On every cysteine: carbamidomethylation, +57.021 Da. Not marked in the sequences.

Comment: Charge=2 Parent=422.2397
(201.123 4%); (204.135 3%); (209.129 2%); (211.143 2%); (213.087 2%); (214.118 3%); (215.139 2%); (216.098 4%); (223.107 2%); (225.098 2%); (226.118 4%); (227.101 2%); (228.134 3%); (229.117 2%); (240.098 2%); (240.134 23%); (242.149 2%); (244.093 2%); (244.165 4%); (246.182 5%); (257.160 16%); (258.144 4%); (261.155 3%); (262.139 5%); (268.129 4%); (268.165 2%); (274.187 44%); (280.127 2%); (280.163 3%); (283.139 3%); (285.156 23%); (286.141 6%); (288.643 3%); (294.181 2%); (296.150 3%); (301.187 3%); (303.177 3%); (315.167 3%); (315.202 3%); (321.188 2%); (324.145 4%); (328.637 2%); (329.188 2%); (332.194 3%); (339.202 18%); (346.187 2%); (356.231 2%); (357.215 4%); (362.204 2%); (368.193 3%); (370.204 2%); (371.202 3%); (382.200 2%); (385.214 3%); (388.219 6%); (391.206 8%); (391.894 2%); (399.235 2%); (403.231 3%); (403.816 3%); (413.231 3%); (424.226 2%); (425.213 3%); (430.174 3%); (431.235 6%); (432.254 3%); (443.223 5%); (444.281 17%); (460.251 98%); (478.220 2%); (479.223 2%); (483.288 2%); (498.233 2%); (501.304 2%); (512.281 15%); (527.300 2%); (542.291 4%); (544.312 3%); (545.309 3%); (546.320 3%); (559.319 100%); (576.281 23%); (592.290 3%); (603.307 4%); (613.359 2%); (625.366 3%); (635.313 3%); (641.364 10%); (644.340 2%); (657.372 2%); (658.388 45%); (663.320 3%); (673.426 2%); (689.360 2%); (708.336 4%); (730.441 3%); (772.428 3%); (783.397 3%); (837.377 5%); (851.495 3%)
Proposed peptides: {"ANVVGEVR": "high, 99%"}
Modified residues: none | Theoretical neutral mass: 842.4610 Da | Precursor error: +4.5 ppm | Backbone bonds with an ion: 6 of 7 | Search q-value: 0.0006 | Protein match: Protein transport protein Sec16A (SEC16A, O15027) | Measured neutral mass: 842.465 Da
Fragment annotation: internal EV-CO = 201.123 | internal NV = 214.118 | internal EV = 229.117 | a3 = 257.160 | b3-NH3 = 268.129 | y2 = 274.187 | y5^2+ = 280.163 | b3 = 285.156 | internal VGE = 286.141 | y6-NH3^2+ = 321.188 | y3 = 403.231 | precursor-H2O^2+ = 413.231 | y4-NH3 = 443.223 | y4 = 460.251 | y5-NH3 = 542.291 | y5 = 559.319 | y6-NH3 = 641.364 | y6 = 658.388 | y7 = 772.428

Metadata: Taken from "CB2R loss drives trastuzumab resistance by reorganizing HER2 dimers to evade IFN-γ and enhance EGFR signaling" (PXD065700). The sample was obtained from Homo sapiens. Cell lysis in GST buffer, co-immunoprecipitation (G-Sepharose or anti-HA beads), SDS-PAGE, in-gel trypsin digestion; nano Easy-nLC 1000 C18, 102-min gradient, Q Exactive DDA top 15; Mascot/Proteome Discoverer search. Sample details: strain: HEK293T; material: cells; genotype: HER2 overexpression. Protease for the digest: trypsin. Instrument: Q Exactive (fragmentation by HCD).